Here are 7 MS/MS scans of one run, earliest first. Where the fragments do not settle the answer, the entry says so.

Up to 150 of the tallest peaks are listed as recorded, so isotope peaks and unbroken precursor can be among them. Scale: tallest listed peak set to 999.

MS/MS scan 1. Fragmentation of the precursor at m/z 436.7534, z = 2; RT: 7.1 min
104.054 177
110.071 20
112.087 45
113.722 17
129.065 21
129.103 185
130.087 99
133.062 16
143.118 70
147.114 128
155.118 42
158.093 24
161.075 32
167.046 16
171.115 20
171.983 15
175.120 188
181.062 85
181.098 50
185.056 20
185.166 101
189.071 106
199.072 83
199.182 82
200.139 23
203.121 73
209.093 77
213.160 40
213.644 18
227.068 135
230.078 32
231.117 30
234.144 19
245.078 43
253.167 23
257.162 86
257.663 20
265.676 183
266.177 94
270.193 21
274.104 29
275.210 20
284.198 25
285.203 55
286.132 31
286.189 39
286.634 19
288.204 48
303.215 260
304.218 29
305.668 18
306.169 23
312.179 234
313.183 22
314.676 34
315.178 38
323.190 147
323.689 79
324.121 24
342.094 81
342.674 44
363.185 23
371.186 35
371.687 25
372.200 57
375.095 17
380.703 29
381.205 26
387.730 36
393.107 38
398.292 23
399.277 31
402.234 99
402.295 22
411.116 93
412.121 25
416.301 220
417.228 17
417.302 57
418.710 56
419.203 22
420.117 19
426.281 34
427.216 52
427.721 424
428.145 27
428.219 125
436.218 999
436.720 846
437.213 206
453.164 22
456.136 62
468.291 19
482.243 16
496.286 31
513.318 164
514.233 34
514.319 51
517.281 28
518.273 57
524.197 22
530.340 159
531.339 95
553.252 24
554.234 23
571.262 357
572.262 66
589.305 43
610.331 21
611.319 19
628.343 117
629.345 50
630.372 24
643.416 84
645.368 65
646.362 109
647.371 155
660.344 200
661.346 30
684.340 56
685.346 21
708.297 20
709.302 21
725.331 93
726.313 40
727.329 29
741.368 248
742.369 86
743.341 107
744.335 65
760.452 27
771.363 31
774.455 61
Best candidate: LVAATAGNR
Assignment confidence: 0.50
Close rivals: none
Peak labels: y7 = 660.344; y1 = 175.120; a2 = 185.166; y5 = 518.273; immonium R-NH3 = 112.087; y6 = 589.305; b2 = 213.160; y7 isotope = 661.346; b3 = 284.198; y1-NH3 = 158.093; y4 = 417.228

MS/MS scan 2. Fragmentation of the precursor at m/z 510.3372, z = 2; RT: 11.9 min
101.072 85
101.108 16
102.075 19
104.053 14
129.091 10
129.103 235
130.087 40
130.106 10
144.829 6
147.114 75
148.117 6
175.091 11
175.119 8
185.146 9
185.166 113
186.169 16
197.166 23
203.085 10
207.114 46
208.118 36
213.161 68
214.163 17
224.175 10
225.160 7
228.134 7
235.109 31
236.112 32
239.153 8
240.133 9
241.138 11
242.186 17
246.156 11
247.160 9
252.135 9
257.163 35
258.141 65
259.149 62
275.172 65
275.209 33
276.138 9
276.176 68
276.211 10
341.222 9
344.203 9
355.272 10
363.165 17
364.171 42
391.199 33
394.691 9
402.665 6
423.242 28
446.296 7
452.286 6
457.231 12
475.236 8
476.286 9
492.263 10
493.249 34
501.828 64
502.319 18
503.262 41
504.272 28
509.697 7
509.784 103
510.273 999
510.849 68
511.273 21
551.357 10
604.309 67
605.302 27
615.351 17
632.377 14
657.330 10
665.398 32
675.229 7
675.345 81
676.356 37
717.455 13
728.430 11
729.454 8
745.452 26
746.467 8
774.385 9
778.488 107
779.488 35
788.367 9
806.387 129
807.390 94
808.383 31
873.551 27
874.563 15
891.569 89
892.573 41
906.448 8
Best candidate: KLLNYLKK
Assignment confidence: 0.98
Close rivals: none
Modified residues: none | Explained intensity: 25% | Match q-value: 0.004
Peak labels: y1-H2O = 129.103; y6 = 778.488; y7 = 891.569; y1 = 147.114; precursor-NH3(2+) = 501.828; y7 isotope = 892.573; y1-NH3 = 130.087; y6 isotope = 779.488; internal-LNY = 391.199; y2 = 275.209; y5 = 665.398; b7 = 873.551; b6 = 745.452; b5-NH3 = 615.351; b2 = 242.186; a1 = 101.108; b5 = 632.377; b6-NH3 = 728.430; y2 isotope = 276.211; y1-H2O isotope = 130.106; y4 = 551.357; b2-H2O = 224.175; b3 = 355.272; internal-LLN = 341.222; y7(2+) = 446.296; b2-NH3 = 225.160; b4-NH3 = 452.286; y1 isotope = 148.117

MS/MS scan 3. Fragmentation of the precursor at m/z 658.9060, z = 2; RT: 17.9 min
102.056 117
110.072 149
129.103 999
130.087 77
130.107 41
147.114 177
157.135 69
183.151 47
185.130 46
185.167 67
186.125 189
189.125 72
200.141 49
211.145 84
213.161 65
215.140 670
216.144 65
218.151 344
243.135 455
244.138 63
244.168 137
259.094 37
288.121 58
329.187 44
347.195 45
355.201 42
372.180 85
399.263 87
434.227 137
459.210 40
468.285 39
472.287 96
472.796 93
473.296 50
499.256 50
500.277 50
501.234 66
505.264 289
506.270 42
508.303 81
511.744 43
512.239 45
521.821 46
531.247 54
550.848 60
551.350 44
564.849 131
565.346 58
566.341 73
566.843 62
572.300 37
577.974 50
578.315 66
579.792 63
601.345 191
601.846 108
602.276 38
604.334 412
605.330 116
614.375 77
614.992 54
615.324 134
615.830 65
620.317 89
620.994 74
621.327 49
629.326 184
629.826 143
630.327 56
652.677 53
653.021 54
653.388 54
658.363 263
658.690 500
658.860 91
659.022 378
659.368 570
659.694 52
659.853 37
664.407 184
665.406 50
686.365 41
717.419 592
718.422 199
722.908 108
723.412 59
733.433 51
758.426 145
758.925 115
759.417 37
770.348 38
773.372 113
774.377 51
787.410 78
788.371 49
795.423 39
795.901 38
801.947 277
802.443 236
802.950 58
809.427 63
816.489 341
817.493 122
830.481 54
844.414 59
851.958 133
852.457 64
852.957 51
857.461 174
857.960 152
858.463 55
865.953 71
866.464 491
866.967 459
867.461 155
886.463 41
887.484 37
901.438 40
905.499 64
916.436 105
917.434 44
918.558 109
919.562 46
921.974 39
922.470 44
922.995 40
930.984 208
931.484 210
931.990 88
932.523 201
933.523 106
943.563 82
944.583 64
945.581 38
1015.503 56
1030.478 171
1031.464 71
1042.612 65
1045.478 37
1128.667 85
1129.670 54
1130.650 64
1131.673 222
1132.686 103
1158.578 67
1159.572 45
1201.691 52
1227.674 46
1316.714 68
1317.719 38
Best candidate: GKPEKLPPAPLVA
Assignment confidence: 0.40
Close rivals: none
Peak labels: y11 = 1131.673; b2 = 186.125; y7 = 664.407; b11(2+) = 564.849; immonium E = 102.056; b9 = 918.558; y11 isotope = 1132.686; y4 = 399.263; b11 = 1128.667; b10(2+) = 508.303; b12(2+) = 614.375; y11(2+) = 566.341; y2 = 189.125; y11(2+) isotope = 566.843; b11(2+) isotope = 565.346; b8-NH3 = 830.481; b6 = 653.388; b11 isotope = 1129.670; b7-NH3 = 733.433; y7 isotope = 665.406; b9 isotope = 919.562
Probably co-isolated: LEESAKDAGEKVIVASEAK (3+, m/z 658.69): y1 = 147.114; y2 = 218.151; b2 = 243.135; y3 = 347.195; b3 = 372.180; y4 = 434.227; b4 = 459.210; y5 = 505.264; y6 = 604.334; y7 = 717.419; b7 = 773.372; y8 = 816.489; b8 = 844.414; y9 = 944.583; b10 = 1030.478; y11 = 1130.650; y12 = 1201.691; y13 = 1316.714

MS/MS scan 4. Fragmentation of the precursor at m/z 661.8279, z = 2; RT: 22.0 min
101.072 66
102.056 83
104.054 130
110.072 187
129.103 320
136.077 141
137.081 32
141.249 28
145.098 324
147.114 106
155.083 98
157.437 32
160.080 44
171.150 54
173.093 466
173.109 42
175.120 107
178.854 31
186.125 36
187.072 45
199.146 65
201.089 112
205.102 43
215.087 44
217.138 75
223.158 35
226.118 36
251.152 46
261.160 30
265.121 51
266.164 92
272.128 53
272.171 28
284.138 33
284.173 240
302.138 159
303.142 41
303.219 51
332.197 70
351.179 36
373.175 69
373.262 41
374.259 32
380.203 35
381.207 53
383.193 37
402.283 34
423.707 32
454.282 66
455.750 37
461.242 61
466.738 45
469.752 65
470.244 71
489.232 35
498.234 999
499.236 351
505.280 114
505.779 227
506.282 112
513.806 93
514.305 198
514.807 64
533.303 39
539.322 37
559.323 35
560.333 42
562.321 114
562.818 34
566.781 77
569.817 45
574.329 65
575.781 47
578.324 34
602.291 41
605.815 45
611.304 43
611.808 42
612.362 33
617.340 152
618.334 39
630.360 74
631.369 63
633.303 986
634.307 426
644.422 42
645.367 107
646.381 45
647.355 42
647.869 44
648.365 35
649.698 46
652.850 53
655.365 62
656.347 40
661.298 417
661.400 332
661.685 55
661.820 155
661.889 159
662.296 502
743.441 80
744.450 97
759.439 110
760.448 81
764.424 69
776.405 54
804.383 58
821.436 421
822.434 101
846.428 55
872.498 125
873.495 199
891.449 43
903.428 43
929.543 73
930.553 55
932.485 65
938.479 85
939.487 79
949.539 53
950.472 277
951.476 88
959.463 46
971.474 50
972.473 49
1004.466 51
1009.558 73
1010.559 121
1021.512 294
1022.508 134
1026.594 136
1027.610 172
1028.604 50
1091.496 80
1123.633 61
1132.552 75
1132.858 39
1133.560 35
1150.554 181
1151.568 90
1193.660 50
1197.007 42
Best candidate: no peptide assigned

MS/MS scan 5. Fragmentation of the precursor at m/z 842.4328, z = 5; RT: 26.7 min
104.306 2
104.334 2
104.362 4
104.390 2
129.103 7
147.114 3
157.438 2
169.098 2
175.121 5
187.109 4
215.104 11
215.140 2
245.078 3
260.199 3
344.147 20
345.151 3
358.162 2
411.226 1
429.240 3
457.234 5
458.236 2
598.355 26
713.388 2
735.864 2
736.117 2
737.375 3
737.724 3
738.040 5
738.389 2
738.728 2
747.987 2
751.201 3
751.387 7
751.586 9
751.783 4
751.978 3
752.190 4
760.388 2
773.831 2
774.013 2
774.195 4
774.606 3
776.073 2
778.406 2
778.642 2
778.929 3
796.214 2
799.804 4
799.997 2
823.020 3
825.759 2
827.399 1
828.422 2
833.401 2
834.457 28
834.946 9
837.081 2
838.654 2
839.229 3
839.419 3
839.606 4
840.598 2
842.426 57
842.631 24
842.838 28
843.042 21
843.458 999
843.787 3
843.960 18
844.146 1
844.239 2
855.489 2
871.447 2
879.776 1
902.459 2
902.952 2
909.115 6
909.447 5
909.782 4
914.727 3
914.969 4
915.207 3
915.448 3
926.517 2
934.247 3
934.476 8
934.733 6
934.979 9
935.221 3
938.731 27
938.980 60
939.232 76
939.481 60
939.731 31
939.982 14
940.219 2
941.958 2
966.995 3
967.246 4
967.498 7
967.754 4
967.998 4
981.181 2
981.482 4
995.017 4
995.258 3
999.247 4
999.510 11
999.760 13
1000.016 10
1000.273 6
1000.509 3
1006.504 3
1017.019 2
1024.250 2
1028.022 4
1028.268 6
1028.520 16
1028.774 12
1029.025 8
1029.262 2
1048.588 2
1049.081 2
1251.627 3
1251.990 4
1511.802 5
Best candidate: none found

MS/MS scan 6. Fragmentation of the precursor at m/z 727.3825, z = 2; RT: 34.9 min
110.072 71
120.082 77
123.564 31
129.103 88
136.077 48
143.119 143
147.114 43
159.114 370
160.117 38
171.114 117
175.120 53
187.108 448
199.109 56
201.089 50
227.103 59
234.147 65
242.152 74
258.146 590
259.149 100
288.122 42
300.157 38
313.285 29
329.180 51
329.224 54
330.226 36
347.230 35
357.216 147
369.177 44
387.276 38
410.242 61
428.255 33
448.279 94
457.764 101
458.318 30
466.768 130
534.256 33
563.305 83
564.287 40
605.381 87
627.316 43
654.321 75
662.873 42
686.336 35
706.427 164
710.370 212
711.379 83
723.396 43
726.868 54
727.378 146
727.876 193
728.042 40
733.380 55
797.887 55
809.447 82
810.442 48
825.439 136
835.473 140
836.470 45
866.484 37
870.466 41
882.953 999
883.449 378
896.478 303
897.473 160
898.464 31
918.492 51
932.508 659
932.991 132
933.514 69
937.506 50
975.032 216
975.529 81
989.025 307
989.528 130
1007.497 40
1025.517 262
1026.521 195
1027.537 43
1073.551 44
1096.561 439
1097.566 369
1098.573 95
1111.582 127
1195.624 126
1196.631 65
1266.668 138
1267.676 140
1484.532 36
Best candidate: none found
Some peaks fit a peptide that may have been co-isolated: VAELRQEVADGRPLDDVLPETFAIVR (4+, m/z 727.90): b2 = 171.114; y1 = 175.120; b3 = 300.157; y5 = 605.381; y6 = 706.427; y7 = 835.473; b10 = 1111.582

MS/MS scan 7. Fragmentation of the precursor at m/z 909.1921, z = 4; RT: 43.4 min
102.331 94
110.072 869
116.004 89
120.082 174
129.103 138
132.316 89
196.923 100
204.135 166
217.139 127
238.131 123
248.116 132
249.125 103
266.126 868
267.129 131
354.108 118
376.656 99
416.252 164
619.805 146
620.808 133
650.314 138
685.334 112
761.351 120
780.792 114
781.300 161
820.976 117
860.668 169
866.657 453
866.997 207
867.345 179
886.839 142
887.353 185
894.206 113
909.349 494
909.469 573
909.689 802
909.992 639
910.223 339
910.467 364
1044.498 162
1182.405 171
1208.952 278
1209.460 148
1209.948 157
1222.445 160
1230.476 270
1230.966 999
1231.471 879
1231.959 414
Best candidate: unknown

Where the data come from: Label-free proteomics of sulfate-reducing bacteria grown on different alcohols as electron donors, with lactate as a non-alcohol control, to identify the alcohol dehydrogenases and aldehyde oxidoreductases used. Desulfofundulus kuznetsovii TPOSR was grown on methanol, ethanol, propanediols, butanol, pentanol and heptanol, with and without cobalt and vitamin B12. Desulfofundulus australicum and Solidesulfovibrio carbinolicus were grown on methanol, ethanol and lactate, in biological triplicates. Mid-exponential cells pelleted, sonicated, reduced (DTT), urea-denatured, acrylamide-alkylated, protein aggregation capture on magnetic beads, on-bead trypsin digestion, C8 cleanup; label-free nLC-MS/MS on Orbitrap Exploris 480. The sample: material: cells; genotype: wild type; treatment: electron donor: ethanol; dose: 20 mM; medium: sulfate basal medium with cobalt and vitamin B12; time: mid-exponential phase. The proteins were cleaved with trypsin. Which instrument and fragmentation? Orbitrap Exploris 480 and HCD.